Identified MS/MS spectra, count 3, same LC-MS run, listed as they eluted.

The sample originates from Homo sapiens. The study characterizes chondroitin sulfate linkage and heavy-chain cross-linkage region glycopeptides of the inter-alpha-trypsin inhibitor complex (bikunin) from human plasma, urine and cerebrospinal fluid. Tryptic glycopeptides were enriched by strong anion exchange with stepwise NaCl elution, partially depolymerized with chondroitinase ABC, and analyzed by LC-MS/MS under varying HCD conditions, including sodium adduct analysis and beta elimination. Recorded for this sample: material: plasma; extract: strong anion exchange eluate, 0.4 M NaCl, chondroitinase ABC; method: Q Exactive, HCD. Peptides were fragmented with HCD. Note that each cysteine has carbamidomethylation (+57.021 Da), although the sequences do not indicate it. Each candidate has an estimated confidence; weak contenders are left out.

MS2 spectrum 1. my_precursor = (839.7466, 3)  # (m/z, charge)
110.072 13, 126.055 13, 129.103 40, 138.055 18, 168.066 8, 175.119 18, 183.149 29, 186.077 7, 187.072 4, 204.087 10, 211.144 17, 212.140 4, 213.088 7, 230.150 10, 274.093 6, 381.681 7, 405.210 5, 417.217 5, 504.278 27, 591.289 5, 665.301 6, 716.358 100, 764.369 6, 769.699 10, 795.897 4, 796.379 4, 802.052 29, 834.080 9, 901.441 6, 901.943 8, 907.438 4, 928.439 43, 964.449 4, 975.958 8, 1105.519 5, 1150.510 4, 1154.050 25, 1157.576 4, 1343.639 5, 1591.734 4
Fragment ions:
175.119	y1 +R
405.210	y3 +TE
504.278	y4 +V
716.358	y6 +PD
928.439	y8 +PD
1157.576	y10 +TK
1343.639	y12 +GE
907.438	y17²⁺
975.958	y18²⁺ +H
1105.519	y21²⁺ +TSA
1154.050	y22²⁺ +P
769.699	y22³⁺
802.052	y23³⁺ +P
211.144	b2 +LP
901.441	b18²⁺
183.149	a2
187.072	EG internal
212.140	TK-H2O internal
213.088	PD internal
230.150	TK internal
591.289	PPTSAH internal
110.072	Imm-H
901.943	b18²⁺+i
Interpretation: LPPTSAHGNVAEGETKPDPDVTER (confidence 90%)
Calculated mass: 2516.2143 Da
Order not shown by the fragments: T4-A6, G8-E12, G13-E14, T15-K16, P17-D18, P19-D20, T22-E23

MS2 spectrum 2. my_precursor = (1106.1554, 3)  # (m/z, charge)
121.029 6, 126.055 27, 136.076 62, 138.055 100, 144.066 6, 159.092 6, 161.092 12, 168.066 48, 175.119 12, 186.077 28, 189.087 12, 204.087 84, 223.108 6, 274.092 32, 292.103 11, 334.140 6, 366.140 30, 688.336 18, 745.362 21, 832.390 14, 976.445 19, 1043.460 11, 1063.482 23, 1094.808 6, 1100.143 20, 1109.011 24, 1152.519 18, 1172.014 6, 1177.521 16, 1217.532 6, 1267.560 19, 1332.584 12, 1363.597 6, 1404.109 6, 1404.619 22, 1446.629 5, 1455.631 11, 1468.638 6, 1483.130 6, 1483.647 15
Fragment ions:
175.119	y1 +R
688.336	y7
745.362	y8 +G
832.390	y9 +S
976.445	y11 +GS
1063.482	y12 +S
1177.521	y13 +N
1363.597	y14 +W
1109.011	y23²⁺
1152.519	y24²⁺ +S
1267.560	y26²⁺ +TE
1404.109	y29²⁺ +GSE
1043.460	y32³⁺ +YGT
189.087	b2 +TS
334.140	b3-H2O
161.092	a2
1100.143	parent-H2O³⁺
136.076	Imm-Y
159.092	Imm-W
Interpretation: TSYGTGSETESPRNPSSAGSWNSGSSGPGSTGNR (confidence 90%)
Calculated mass: 3315.4260 Da
Order not shown by the fragments: T1-S2, Y3-T5, G6-E8, T9-E10, P12-S20, G24-S25, P28-N33

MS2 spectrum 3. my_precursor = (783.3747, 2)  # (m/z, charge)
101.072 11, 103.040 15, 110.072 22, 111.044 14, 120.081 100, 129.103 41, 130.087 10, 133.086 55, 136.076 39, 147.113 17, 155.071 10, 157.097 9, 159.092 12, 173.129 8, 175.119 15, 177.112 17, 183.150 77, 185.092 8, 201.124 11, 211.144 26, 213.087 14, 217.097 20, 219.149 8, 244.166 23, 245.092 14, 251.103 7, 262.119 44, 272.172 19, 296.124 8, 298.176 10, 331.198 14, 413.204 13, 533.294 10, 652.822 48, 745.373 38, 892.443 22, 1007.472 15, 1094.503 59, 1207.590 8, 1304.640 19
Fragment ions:
147.113	y1 +K
244.166	y2 +P
331.198	y3 +S
533.294	y5 +TT
745.373	y7 +PD
892.443	y8 +F
1007.472	y9 +D
1094.503	y10 +S
1207.590	y11 +I
1304.640	y12 +P
652.822	y12²⁺
262.119	b2 +FN
129.103	y1-H2O
130.087	y1-NH3
245.092	b2-NH3
157.097	SP-CO internal
173.129	IS-CO internal
183.150	PI-CO internal
185.092	SP internal
201.124	IS internal
211.144	PI internal
213.087	PD internal
298.176	PIS internal
413.204	PISD internal
120.081	Imm-F
Interpretation: FNPISDFPDTTSPK (confidence 90%)
Calculated mass: 1564.7409 Da
Order not shown by the fragments: F1-N2, P8-D9